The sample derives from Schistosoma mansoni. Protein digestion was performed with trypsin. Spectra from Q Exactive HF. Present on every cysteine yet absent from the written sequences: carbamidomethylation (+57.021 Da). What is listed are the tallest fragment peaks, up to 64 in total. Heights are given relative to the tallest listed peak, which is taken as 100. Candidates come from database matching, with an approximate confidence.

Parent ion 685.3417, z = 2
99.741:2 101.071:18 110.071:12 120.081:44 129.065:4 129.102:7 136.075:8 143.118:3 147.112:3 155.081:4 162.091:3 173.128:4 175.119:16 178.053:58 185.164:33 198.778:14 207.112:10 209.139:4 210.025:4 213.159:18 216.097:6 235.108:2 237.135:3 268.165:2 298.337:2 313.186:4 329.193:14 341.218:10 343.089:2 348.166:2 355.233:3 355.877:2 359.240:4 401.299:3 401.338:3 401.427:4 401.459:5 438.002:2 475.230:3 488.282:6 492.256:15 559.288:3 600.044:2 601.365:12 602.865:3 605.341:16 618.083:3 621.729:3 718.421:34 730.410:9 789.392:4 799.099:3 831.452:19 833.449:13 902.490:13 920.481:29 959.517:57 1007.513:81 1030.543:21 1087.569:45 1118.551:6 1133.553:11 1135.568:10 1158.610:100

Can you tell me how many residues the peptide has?
Residues: 12.

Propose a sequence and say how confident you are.
  FSQSSDLLYGPR [99%]

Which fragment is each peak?
- 101.071: imm. Q
- 120.081: imm. F
- 136.075: imm. Y
- 175.119: y1
- 207.112: a2
- 235.108: b2
- 329.193: y3
- 475.230: y4-NH3
- 492.256: y4
- 559.288: y10-H2O 2+
- 605.341: y5
- 718.421: y6
- 833.449: y7
- 920.481: y8
- 1007.513: y9
- 1118.551: y10-NH3
- 1135.568: y10
Likely also present: LVAGAGATEIELAR, charge 2, m/z 685.88; its peaks: b2 213.159, b4 341.218, y3 359.240, y4 488.282, y5 601.365, y6 730.410, y7 831.452, y8 902.490, y9 959.517, y11 1087.569, y12 1158.610